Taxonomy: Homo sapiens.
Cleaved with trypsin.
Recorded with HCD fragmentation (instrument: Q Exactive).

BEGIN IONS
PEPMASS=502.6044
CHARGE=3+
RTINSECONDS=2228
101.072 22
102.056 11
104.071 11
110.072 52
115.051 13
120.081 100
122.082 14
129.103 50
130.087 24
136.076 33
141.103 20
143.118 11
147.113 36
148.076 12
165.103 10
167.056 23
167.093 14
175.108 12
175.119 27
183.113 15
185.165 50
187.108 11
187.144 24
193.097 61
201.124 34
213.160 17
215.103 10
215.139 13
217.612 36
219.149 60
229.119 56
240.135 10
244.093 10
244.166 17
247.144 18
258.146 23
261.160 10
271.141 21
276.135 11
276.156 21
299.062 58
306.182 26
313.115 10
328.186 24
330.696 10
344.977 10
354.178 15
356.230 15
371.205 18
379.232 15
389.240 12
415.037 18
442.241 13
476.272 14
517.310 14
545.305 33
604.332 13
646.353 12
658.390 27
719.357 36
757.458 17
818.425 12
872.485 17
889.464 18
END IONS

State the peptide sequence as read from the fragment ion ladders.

Neutral precursor mass: 1504.791 Da, from m/z 502.6044 at charge 3+.

For the y series, read from the C-terminus and start from water plus a proton (19.018):
y1 147.113: +128.095 = K
y2 276.156: +129.043 = E
y3 389.240: +113.084 = L/I
y4 476.272: +87.032 = S
y5 604.332: +128.060 = Q
y6 719.357: +115.025 = D
y7 818.425: +99.068 = V
y8 889.464: +71.039 = A
From the end of the y ladder to the whole peptide (MH+): 616.33 = a gap, left open

Putting the steps together: <gap 616.33>AVDQSLEK. This is not a full sequence. Each L may be isoleucine.

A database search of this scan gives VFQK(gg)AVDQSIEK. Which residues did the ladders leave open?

616.33 = VFQK(gg) (calculated 616.333)
The peptide's calculated mass is 1504.789 Da.

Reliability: firm
Fragment annotation:
* 147.113 = y1+ +K
* 276.156 = y2+ +E
* 389.240 = y3+ +I
* 476.272 = y4+ +S
* 604.332 = y5+ +Q
* 719.357 = y6+ +D
* 818.425 = y7+ +V
* 889.464 = y8+ +A
* 247.144 = b2+ +VF
* 129.103 = y1-H2O+
* 130.087 = y1-NH3+
* 258.146 = y2-H2O+
* 219.149 = a2+
* 442.241 = QK(gg)A internal
* 101.072 = imm(Q)
* 102.056 = imm(E)
* 120.081 = imm(F)